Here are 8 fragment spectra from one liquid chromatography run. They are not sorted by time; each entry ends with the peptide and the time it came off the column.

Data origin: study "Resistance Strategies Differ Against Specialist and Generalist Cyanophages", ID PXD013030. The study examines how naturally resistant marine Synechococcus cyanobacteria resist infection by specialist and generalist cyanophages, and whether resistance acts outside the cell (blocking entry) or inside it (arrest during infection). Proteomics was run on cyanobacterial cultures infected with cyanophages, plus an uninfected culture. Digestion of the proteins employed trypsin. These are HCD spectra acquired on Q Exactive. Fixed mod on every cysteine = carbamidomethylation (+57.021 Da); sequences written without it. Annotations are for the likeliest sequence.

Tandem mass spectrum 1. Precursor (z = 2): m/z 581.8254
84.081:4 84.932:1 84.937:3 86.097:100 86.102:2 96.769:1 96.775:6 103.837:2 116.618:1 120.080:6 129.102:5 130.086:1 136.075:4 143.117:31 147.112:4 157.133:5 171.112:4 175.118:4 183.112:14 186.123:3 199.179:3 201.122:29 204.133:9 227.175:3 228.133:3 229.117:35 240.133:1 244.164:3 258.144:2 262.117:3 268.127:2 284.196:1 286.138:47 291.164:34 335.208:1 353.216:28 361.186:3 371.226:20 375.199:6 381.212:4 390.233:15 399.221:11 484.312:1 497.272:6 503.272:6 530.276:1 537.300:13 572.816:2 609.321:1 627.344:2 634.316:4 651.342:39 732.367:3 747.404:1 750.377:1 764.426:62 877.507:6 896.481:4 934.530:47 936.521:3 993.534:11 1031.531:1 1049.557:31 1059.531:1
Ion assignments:
  84.081 Imm-K-NH3
  86.097 Imm-L/I
  120.080 Imm-F
  129.102 y1-H2O
  130.086 y1-NH3
  143.117 GL-CO internal
  147.112 y1
  171.112 GL internal
  186.123 y2-H2O
  199.179 LL-CO internal
  201.122 a2
  204.133 y2
  227.175 LL internal
  228.133 LN internal
  229.117 b2
  258.144 a3
  262.117 NF internal
  268.127 b3-H2O
  284.196 GLL internal
  286.138 b3
  291.164 y3
  361.186 NFV internal
  371.226 a4
  375.199 LNF internal
  381.212 b4-H2O
  390.233 y4
  399.221 b4
  537.300 y5
  572.816 parent-H2O++
  609.321 b6-NH3
  634.316 y6-NH3
  651.342 y6
  747.404 y7-NH3
  764.426 y7
  877.507 y8
  934.530 y9
  1049.557 y10
Rank 1: LDGLLNFVSGK [confident]
RT: 196.0 min

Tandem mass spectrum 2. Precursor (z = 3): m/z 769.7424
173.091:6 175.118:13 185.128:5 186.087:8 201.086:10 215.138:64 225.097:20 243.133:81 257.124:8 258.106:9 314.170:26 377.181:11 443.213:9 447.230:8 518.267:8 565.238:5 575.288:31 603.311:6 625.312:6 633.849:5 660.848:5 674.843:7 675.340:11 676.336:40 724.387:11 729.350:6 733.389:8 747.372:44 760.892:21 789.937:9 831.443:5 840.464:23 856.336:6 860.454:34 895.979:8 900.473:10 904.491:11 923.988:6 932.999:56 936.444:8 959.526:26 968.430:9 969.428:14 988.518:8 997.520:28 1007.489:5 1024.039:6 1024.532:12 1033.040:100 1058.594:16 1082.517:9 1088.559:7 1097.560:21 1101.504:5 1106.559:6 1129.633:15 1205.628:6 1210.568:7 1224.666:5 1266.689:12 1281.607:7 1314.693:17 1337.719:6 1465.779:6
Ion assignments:
  173.091 AT internal
  175.118 y1
  185.128 IA internal
  186.087 GQ internal
  201.086 EA internal
  215.138 a2
  243.133 b2
  258.106 AEG internal
  314.170 b3
  443.213 b4
  447.230 y4
  518.267 y5
  575.288 y6
  625.312 b12++
  633.849 y13++
  660.848 y14-NH3++
  674.843 b13++
  675.340 b13++ M+1
  676.336 y7
  733.389 y15++
  747.372 y8
  789.937 y16++
  840.464 y17++
  860.454 y9
  895.979 y18-NH3++
  904.491 y18++
  923.988 y19-H2O++
  932.999 y19++
  959.526 y10
  988.518 y20-H2O++
  997.520 y20++
  1024.039 y21-H2O++
  1024.532 y21-NH3++
  1033.040 y21++
  1058.594 y11
  1088.559 y22-H2O++
  1097.560 y22++
  1129.633 y12
  1266.689 y13
  1337.719 y14
  1465.779 y15
Rank 1: IEAEGQTIQAHAVVIATGASANR [confident]
RT: 142.7 min

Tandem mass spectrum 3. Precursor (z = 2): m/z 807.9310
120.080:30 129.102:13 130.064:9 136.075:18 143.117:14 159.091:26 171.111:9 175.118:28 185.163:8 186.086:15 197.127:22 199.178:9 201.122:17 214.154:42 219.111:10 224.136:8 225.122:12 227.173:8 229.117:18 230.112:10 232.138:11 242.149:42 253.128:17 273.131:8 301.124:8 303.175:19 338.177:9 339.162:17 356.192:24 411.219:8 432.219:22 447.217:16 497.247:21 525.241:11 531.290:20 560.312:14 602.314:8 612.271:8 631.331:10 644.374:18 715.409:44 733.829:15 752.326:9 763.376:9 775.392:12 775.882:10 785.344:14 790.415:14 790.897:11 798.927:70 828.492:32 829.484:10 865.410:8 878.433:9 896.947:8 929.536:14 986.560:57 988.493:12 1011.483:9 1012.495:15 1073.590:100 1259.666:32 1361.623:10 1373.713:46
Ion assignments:
  159.091 Imm-W
  175.118 y1
  201.122 VE-CO internal
  214.154 a2
  224.136 b2-H2O
  225.122 b2-NH3
  229.117 VE internal
  232.138 y2
  242.149 b2
  303.175 y3
  338.177 b3-H2O
  339.162 b3-NH3
  356.192 b3
  432.219 y4
  525.241 b4-NH3
  531.290 y5
  612.271 b5-NH3
  644.374 y6
  715.409 y7
  798.927 parent-H2O++
  828.492 y8
  929.536 y9
  986.560 y10
  1073.590 y11
  1259.666 y12
  1373.713 y13
Rank 1: QLNWSGTIALVEAGR [confident]
RT: 212.1 min

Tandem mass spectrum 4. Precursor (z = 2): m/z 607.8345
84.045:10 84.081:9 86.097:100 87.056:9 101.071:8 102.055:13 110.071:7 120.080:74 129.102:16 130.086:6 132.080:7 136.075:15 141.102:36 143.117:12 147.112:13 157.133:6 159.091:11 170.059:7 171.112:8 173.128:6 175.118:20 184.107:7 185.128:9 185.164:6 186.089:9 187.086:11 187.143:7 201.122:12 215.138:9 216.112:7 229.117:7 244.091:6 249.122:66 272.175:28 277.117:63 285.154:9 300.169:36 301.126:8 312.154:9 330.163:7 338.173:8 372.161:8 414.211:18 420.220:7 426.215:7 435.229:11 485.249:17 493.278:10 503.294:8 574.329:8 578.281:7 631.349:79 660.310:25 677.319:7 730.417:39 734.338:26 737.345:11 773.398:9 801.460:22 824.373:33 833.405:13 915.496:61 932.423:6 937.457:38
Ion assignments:
  86.097 Imm-L/I
  87.056 Imm-N
  159.091 Imm-W
  175.118 y1
  272.175 a2
  285.154 NAV internal
  300.169 b2
  414.211 b3
  485.249 b4
  503.294 y4
  574.329 y5
  631.349 y6
  730.417 y7
  801.460 y8
  915.496 y9
Rank 1: LWNAVGATLNR [confident]
Probably mixed in: FELSEDFQAK/2 at m/z 607.29, with y1 147.112, b2 277.117, y4 493.278, y6 737.345, y7 824.373, y8 937.457
RT: 150.5 min

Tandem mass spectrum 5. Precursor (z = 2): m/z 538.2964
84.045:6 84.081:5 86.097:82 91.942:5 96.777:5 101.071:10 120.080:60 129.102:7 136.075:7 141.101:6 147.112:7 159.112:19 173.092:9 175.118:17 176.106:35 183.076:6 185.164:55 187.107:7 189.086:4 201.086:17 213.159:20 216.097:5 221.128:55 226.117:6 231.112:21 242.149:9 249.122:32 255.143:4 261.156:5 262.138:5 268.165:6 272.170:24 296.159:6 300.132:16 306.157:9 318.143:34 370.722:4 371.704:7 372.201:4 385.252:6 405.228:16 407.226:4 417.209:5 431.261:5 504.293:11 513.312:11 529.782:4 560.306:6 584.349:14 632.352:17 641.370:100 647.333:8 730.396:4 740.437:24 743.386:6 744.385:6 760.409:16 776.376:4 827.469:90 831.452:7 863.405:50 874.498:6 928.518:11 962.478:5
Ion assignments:
  84.045 Imm-Q-NH3
  86.097 Imm-L/I
  101.071 Imm-Q
  120.080 Imm-F
  159.112 SV-CO internal
  175.118 y1
  187.107 SV internal
  189.086 TS internal
  221.128 a2
  231.112 b2-H2O
  242.149 QI internal
  249.122 b2
  255.143 y2-NH3
  272.170 y2
  318.143 b3-H2O
  370.722 y7++
  385.252 y3
  405.228 y8-H2O++
  417.209 b4-H2O
  513.312 y4
  529.782 parent-NH3++
  584.349 y5
  641.370 y6
  740.437 y7
  827.469 y8
  928.518 y9
Rank 1: FTSVGAQIPR [confident]
RT: 117.7 min

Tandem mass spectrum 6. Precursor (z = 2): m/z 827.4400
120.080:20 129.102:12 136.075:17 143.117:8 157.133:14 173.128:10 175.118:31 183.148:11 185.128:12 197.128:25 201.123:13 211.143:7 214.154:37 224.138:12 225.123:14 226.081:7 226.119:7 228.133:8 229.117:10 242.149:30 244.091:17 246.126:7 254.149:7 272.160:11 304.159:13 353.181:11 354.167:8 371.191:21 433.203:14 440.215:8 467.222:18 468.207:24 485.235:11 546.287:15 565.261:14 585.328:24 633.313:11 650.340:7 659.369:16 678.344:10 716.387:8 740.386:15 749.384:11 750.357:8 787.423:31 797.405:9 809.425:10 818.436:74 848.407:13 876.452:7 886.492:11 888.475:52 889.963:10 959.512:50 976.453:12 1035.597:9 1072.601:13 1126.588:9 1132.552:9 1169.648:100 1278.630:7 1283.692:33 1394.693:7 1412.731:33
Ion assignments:
  157.133 LA-CO internal
  175.118 y1
  183.148 PL-CO internal
  185.128 LA internal
  211.143 PL internal
  214.154 a2
  224.138 b2-H2O
  225.123 b2-NH3
  226.081 EN-H2O internal
  242.149 b2
  244.091 EN internal
  304.159 y2
  353.181 b3-H2O
  354.167 b3-NH3
  371.191 b3
  433.203 y3
  467.222 b4-H2O
  468.207 b4-NH3
  485.235 b4
  546.287 y4
  565.261 b5-NH3
  585.328 y10++
  659.369 y5
  678.344 b6-NH3
  749.384 b7-NH3
  787.423 y6
  818.436 parent-H2O++
  888.475 y7
  959.512 y8
  1072.601 y9
  1169.648 y10
  1283.692 y11
  1412.731 y12
Rank 1: QLENPLATQLLEER [confident]
RT: 189.8 min

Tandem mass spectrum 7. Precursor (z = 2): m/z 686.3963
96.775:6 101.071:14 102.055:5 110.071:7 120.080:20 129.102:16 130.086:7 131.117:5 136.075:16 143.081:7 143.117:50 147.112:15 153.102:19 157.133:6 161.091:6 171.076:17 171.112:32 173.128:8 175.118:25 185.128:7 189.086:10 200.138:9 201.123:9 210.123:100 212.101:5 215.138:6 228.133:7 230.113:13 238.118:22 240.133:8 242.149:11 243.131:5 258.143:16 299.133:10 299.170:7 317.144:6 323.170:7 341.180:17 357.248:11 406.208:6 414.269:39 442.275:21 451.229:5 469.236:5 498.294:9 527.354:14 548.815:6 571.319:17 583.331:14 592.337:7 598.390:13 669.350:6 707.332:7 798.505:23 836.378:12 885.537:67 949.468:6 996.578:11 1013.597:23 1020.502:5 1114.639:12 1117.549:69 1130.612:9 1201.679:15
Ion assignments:
  101.071 Imm-Q
  129.102 y1-H2O
  130.086 y1-NH3
  143.117 a2
  147.112 y1
  153.102 b2-H2O
  157.133 AL-CO internal
  161.091 ST-CO internal
  171.076 ST-H2O internal
  171.112 b2
  173.128 LS-CO internal
  185.128 AL internal
  189.086 ST internal
  201.123 LS internal
  212.101 TQ-H2O internal
  230.113 TQ internal
  240.133 b3-H2O
  242.149 ALG internal
  258.143 b3
  299.133 STQ-H2O internal
  317.144 STQ internal
  341.180 b4-H2O
  357.248 y3
  414.269 y4
  469.236 b5-H2O
  498.294 y10-H2O++
  527.354 y5
  548.815 y11-H2O++
  592.337 y12-H2O++
  598.390 y6
  669.350 b7-H2O
  798.505 y8
  885.537 y9
  1013.597 y10
  1114.639 y11
  1201.679 y12
Rank 1: GLSTQSISALGPLK [confident]
RT: 163.2 min

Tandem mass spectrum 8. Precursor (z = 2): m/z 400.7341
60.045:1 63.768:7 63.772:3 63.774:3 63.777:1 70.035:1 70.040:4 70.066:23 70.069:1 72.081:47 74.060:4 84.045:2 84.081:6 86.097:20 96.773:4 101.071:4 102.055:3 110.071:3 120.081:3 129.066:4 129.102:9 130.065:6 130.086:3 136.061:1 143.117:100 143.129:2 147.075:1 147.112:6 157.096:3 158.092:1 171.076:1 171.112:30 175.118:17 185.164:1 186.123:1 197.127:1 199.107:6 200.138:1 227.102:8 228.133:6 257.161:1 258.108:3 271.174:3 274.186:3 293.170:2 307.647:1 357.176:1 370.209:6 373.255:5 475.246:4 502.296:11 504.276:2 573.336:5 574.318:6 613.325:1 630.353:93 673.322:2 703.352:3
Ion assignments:
  72.081 Imm-V
  84.045 Imm-E-H2O
  101.071 GA-CO internal
  102.055 Imm-E
  129.066 GA internal
  129.102 VG-CO internal
  143.117 a2
  157.096 VG internal
  158.092 y1-NH3
  171.112 b2
  175.118 y1
  200.138 a3
  228.133 b3
  257.161 y2-NH3
  258.108 GAE internal
  274.186 y2
  357.176 VGAE internal
  373.255 y3
  502.296 y4
  573.336 y5
  613.325 y6-NH3
  630.353 y6
Rank 1: AVGAEVVR [confident]
RT: 68.1 min